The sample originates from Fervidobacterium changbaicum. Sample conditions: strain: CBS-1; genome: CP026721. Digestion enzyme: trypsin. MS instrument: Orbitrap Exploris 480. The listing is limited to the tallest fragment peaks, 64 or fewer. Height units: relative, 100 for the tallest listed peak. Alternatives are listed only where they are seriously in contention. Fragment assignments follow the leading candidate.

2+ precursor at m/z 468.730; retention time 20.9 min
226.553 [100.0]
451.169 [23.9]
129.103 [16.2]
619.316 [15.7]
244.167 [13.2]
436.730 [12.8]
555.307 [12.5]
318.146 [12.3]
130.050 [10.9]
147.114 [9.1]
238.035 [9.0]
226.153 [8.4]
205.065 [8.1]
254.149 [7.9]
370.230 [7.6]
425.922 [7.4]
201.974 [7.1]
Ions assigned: y(1) +K 147.114, y(2) +P 244.167, y(5) +VEM(ox) 619.316, b(2) +M(ox)G 205.065, b(3) +I 318.146, y(1)-H2O 129.103, parent-CH4SO(2+) 436.730
What it could be:
- M(ox)GIVEM(ox)PK 0.99
Mods: oxidation on M1 and oxidation on M6; Chemical formula: C39H69N9O13S2; Calculated monoisotopic mass: 935.4456 Da; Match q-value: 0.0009; Organism: Fervidobacterium changbaicum; Neutral mass: 935.445 Da; Order not shown by the fragments: M1-G2, V4-M6